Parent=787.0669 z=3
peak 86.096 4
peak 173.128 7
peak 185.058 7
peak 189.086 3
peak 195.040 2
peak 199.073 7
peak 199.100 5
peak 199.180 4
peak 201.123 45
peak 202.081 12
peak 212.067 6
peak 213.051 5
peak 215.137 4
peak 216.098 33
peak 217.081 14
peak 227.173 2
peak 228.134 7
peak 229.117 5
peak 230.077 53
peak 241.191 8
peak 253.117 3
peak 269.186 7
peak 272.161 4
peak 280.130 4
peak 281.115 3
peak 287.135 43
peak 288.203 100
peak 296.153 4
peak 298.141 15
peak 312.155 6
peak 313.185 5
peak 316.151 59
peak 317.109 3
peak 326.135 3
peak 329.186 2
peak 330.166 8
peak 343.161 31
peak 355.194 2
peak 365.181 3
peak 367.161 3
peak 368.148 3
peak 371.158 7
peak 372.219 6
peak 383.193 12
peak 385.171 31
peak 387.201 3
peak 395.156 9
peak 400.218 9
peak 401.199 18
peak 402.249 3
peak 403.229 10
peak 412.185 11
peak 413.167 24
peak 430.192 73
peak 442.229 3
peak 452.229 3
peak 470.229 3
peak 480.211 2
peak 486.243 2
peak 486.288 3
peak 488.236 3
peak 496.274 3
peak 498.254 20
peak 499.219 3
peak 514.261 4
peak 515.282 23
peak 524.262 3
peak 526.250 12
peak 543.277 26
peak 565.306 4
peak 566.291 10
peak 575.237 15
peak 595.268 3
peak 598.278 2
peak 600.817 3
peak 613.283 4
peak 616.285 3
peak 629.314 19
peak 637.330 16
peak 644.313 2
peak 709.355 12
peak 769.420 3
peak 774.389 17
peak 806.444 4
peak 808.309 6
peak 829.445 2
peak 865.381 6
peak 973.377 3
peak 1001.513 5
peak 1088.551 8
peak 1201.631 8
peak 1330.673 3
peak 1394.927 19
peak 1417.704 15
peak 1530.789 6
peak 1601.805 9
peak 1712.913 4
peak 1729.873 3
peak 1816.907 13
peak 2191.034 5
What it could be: {"SLDNISQALSELSNLHAYN(deam)LR": "99%"}
Modifications: deamidation on N19
Chemical formula: C101H163N29O36
Calculated mass: 2358.1816 Da
Precursor error: -1.1 ppm
Observed mass: 2358.179 Da
Residues the ladder does not order: S1-L2, Q7-A8, N14-L15, L20-R21
What each peak is:
288.203: y2
403.229: y3
566.291: y4
637.330: y5
774.389: y6
1001.513: y8
1088.551: y9
1201.631: y10
1330.673: y11
1417.704: y12
709.355: y12 2+
1530.789: y13
1729.873: y15
1816.907: y16
201.123: b2
316.151: b3
430.192: b4
543.277: b5
298.141: b3-H2O
412.185: b4-H2O
413.167: b4-NH3
526.250: b5-NH3
613.283: b6-NH3
173.128: a2
515.282: a5
189.086: int(SE-CO)
199.073: int(SE-H2O)
202.081: int(SN)
216.098: int(SQ)
217.081: int(SE)
228.134: int(NI)
229.117: int(LD)
230.077: int(DN)
272.161: int(ALS)
287.135: int(SQA)
312.155: int(LSE-H2O)
313.185: int(QAL)
330.166: int(LSE)
343.161: int(LDN)
400.218: int(ISQA)
86.096: immonium L/I

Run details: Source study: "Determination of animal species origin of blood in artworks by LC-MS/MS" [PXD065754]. Proteolytic enzyme: trypsin. Instrument for these spectra: timsTOF HT.